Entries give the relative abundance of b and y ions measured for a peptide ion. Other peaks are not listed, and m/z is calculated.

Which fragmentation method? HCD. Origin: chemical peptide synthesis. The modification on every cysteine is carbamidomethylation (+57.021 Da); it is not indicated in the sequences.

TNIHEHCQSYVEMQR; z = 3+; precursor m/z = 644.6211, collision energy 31
175.1190	11	y_1
216.0979	69	b_2
329.1819	7	b_3
434.2180	46	y_3
446.6902	25	b_7++
466.2408	8	b_4
510.7194	51	b_8++
554.2355	43	b_9++
563.2606	82	y_4
595.2834	25	b_5
662.3290	100	y_5
669.2899	28	y_10++
732.3423	13	b_6
802.3406	87	y_12++
825.3923	75	y_6
858.8827	39	y_13++
892.3730	10	b_7
912.4244	89	y_7
1040.4829	26	y_8
1200.5135	21	y_9

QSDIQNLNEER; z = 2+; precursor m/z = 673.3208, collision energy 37
175.1190	70	y_1
216.0979	26	b_2
304.1616	76	y_2
331.1248	34	b_3
433.2041	21	y_3
444.2089	6	b_4
547.2471	59	y_4
572.2675	2	b_5
660.3311	52	y_5
774.3741	100	y_6
902.4326	89	y_7
1015.5167	33	y_8
1130.5437	34	y_9
1217.5757	18	y_10

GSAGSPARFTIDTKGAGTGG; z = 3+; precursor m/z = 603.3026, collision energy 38
133.0608	60	y_2
145.0608	100	b_2
216.0979	48	b_3
234.1084	26	y_3
273.1194	54	b_4
291.1299	14	y_4
360.1514	13	b_5
419.1885	38	y_6
547.2834	41	y_7
631.3122	10	b_13++
648.3311	51	y_8
676.3519	10	y_14++
684.3423	16	b_8
724.8782	59	y_15++
759.3890	11	b_16++
763.3581	34	y_9
768.3943	21	y_16++
787.8997	19	b_17++
796.9050	34	y_17++
832.4235	12	y_18++
876.4421	13	y_10
1045.5425	14	b_11

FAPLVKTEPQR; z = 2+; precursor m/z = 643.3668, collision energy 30
175.1190	3	y_1
219.1128	4	b_2
316.1656	4	b_3
400.2303	8	y_3
429.2496	9	b_4
485.7876	3	y_8++
528.3181	3	b_5
529.2729	4	y_4
534.3140	100	y_9++
569.8326	9	y_10++
630.3206	19	y_5
758.4155	26	y_6
857.4839	17	y_7
886.5033	1	b_8
970.5680	5	y_8
1067.6207	11	y_9

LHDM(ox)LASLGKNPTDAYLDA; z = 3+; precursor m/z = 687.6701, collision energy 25
205.0819	58	y_2
251.1503	8	b_2
318.1660	16	y_3
349.1705	5	b_6++
366.1772	3	b_3
392.6866	3	b_7++
449.2286	4	b_8++
481.2293	4	y_4
513.2126	2	b_4
541.7868	2	b_10++
552.2664	1	y_5
598.8082	7	b_11++
626.2966	9	b_5
647.3347	2	b_12++
697.3338	16	b_6
697.8585	6	b_13++
755.3719	28	b_14++
784.3658	10	b_7
790.8905	100	b_15++
848.4166	3	y_16++
865.3938	2	y_8
872.4222	94	b_16++
897.4499	15	b_8
928.9642	24	b_17++
954.4713	5	b_9
986.4777	6	b_18++
1082.5663	2	b_10
1164.5531	2	y_11
1196.6093	3	b_11

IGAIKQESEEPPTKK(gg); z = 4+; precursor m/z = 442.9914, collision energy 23
171.1128	15	b_2
242.1499	8	b_3
294.1792	5	y_4++
342.7056	100	y_5++
355.2340	4	b_4
370.7187	2	b_7++
389.2507	4	y_2
407.2269	1	y_6++
414.2347	2	b_8++
471.7482	1	y_7++
478.7560	14	b_9++
490.2984	16	y_3
509.9386	2	y_12+++
515.2642	2	y_8++
533.6177	10	y_13+++
543.2773	42	b_10++
552.6248	45	y_14+++
587.3511	55	y_4
591.8037	6	b_11++
611.3875	1	b_6
684.4039	48	y_5
707.8622	4	y_11++
740.4301	3	b_7
764.4043	1	y_12++
799.9229	2	y_13++
813.4465	3	y_6
827.4622	3	b_8
956.5048	8	b_9
1085.5474	4	b_10

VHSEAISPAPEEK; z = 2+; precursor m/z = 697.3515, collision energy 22
237.1346	100	b_2
502.2508	17	y_4
524.2463	17	b_5
637.3304	33	b_6
647.8173	33	y_12++
670.3406	33	y_6
757.3727	50	y_7
1157.5685	83	y_11

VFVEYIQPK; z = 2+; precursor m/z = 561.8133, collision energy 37
147.1128	10	y_1
243.1577	1	y_4++
244.1656	100	y_2
247.1441	98	b_2
346.2125	4	b_3
372.2242	14	y_3
485.3082	9	y_4
648.3715	16	y_5
777.4141	21	y_6
876.4825	16	y_7
1023.5510	3	y_8

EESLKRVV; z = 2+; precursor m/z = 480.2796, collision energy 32
118.0863	10	y_1
217.1547	4	y_2
251.1790	2	y_4++
259.0925	16	b_2
307.7210	8	y_5++
346.1245	6	b_3
351.2371	50	y_6++
372.2060	8	b_6++
373.2558	38	y_3
415.7584	16	y_7++
421.7402	50	b_7++
501.3507	72	y_4
614.4348	30	y_5
701.4669	100	y_6
743.4046	2	b_6
830.5094	10	y_7
842.4730	5	b_7

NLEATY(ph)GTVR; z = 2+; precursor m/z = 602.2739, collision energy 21
175.1190	11	y_1
228.1343	85	b_2
357.1768	41	b_3
388.6706	9	y_6++
424.1891	3	y_7++
428.2140	16	b_4
432.2565	12	y_4
488.7104	19	y_8++
529.2617	7	b_5
545.2524	18	y_9++
675.2862	22	y_5
776.3339	47	y_6
847.3710	100	y_7
976.4136	90	y_8

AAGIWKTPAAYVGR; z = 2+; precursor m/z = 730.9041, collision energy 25
143.0815	2	b_2
175.1190	4	y_1
200.1030	14	b_3
232.1404	3	y_2
313.1870	32	b_4
331.2088	3	y_3
417.7271	1	y_8++
481.7745	5	y_9++
494.2722	4	y_4
499.2664	33	b_5
565.3093	3	y_5
565.8033	6	b_11++
574.8142	38	y_10++
627.3613	11	b_6
631.3562	5	y_11++
636.3464	3	y_6
659.8669	23	y_12++
695.3855	9	y_13++
728.4090	41	b_7
733.3992	100	y_7
834.4468	91	y_8
962.5418	51	y_9
967.5359	2	b_10
1130.5994	3	b_11
1148.6211	50	y_10
1229.6677	2	b_12

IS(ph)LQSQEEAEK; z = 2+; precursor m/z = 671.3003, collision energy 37
147.1128	20	y_1
276.1554	15	y_2
281.0897	8	b_2
347.1925	32	y_3
476.2351	30	y_4
605.2777	34	y_5
733.3363	15	y_6
820.3683	100	y_7
948.4269	26	y_8
1061.5110	10	y_9